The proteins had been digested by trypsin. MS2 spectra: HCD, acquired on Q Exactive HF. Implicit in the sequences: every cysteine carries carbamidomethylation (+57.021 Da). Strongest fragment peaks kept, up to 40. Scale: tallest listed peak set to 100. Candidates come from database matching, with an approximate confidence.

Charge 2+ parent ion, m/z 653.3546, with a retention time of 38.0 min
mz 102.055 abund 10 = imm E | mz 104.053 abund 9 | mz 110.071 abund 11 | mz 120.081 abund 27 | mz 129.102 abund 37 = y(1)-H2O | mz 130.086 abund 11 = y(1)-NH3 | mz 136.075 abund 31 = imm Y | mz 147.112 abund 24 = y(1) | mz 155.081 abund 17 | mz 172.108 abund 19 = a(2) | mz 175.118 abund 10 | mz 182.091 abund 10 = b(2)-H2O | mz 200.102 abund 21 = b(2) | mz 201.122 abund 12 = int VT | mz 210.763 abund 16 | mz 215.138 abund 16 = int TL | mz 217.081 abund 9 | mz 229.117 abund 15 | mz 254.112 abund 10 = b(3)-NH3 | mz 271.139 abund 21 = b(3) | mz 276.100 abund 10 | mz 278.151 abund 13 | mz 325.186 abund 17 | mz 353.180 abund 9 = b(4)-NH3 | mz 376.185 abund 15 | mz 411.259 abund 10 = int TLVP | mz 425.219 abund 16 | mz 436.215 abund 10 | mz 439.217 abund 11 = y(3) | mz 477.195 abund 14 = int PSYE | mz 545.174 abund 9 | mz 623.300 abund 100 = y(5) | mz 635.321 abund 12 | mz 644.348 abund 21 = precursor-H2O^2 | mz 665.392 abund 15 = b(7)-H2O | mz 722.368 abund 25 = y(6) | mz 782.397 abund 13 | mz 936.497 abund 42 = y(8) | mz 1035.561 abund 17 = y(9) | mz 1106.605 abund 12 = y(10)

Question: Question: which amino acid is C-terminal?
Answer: Lysine, K.

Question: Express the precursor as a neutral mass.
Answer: The neutral mass is 1304.695 Da, from (m/z − 1.00728) × 2.

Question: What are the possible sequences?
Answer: QAAVTLVPSYEK [0.99]